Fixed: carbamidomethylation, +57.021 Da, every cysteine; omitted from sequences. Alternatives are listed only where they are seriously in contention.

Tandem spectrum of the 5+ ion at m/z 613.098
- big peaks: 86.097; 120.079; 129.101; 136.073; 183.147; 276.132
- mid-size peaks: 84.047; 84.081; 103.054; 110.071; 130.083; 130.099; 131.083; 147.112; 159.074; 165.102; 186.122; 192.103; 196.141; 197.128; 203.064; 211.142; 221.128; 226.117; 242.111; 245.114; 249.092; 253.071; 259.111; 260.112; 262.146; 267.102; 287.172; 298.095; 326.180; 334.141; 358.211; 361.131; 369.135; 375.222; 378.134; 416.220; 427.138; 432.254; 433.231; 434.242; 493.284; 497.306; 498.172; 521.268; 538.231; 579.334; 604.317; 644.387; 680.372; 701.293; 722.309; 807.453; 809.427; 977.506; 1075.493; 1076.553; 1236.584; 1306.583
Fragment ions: 147.112 = y1 +K, 375.222 = y3 +LD, 432.254 = y4 +G, 680.372 = y6 +TF, 1075.493 = y9 +HEE, 1306.583 = y11 +AC, 159.074 = b2 +TG, 287.172 = b3 +K, 497.306 = b5 +PI, 644.387 = b6 +F, 807.453 = b7 +Y, 129.101 = y1-H2O, 245.114 = y2-NH3, 977.506 = b9-H2O, 131.083 = a2, 358.211 = int(PIF), 369.135 = int(ACH), 427.138 = int(CHE), 84.081 = immonium K-NH3, 86.097 = immonium L/I, 110.071 = immonium H, 120.079 = immonium F, 136.073 = immonium Y
Potential peptides:
  TGKPIFYTSADSVFQIACHEETFGLDK (prob. 90%)
Chemical formula: C138H205N33O44S
Monoisotopic mass: 3060.4539 Da
Matched intensity: 48%
Cleavages seen: 11 of 26

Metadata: Origin (species): Klebsiella pneumoniae. Experimental condition: extract: phosphopeptide enrichment. The enzyme used for digestion was trypsin. The instrument was TripleTOF 5600.